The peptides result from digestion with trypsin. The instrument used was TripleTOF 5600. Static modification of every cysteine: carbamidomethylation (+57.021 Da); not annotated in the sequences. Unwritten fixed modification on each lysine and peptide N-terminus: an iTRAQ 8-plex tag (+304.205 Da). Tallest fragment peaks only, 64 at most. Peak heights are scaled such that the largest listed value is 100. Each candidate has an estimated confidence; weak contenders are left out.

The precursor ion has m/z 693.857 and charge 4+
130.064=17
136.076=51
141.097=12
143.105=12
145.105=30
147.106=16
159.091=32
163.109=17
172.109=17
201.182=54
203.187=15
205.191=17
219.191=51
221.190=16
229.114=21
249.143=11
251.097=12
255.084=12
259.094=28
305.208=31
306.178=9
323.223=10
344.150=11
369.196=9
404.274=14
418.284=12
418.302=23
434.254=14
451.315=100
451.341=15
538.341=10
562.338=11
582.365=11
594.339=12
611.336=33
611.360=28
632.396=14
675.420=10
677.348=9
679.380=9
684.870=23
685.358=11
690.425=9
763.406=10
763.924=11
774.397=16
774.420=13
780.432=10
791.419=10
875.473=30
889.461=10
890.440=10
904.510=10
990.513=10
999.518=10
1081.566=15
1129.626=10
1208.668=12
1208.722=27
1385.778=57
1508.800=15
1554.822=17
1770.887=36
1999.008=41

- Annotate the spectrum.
  451.315 [y1+], 611.360 [y2+], 306.178 [y2++], 774.420 [y3+], 418.302 [b1+], 1208.722 [b5+], 684.870 [b6++], 1554.822 [b7+], 1770.887 [b9+], 1999.008 [b11+], 538.341 [b4-H2O++], 791.419 [internal KNED], 136.076 [Y immonium], 159.091 [W immonium]

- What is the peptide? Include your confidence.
  IKNEDCWTDLDYCK
Assignment confidence: confident, 99%
Alternatives: none in contention